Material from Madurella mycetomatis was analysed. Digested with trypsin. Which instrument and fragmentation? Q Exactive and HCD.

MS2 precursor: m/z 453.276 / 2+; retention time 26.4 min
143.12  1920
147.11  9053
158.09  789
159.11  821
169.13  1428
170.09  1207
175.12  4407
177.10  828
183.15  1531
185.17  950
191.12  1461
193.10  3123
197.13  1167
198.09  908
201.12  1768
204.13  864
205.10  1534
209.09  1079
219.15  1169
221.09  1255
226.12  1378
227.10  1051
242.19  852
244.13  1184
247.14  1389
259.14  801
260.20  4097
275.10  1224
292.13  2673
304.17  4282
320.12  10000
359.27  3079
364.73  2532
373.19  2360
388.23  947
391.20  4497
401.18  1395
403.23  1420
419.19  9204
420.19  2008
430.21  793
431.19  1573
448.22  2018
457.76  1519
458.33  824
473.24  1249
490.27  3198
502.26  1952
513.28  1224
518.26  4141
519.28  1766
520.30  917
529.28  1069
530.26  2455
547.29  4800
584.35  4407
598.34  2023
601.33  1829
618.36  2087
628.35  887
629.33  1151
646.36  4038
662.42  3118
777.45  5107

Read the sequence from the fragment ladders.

Converting the precursor at m/z 453.276 (2+) to neutral mass gives 904.537 Da.

Series: y; read from: C-terminus; start: water plus a proton (19.018):
y1 147.11: +128.09 = K
y2 260.20: +113.09 = L/I
y3 359.27: +99.07 = V
y? 662.42: +303.15 = perhaps F + R, or M(+15.99) + R (order unknown)
y? 777.45: +115.03 = D
From the final y ion to the full peptide (MH+): 128.09 = K

Starting from a proton (1.007), the b series reads from the N-terminus:
b2 244.13: +243.12 = perhaps D + K, or R + S (order unknown)
b3 391.20: +147.07 = F
b4 490.27: +99.07 = V
b5 547.29: +57.02 = G
b6 646.36: +99.07 = V
Subtracting water and the last b ion from MH+: 241.17 = perhaps K + L/I (order unknown)

Sequence matched: KDFVGVLK (theoretical mass 904.538 Da). The ladders do not distinguish L from I.

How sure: 0.99
Peaks accounted for: 147.11 (y1+); 226.12 (b2-H2O+); 227.10 (b2-NH3+); 242.19 (y2-H2O+); 244.13 (b2+); 260.20 (y2+); 304.17 (int(FVG)); 359.27 (y3+); 373.19 (b3-H2O+); 391.20 (b3+); 403.23 (int(FVGV)); 419.19 (int(DFVG)); 473.24 (b4-NH3+); 490.27 (b4+); 529.28 (b5-H2O+); 530.26 (b5-NH3+); 547.29 (b5+); 618.36 (a6+); 629.33 (b6-NH3+); 646.36 (b6+); 662.42 (y6+); 777.45 (y7+)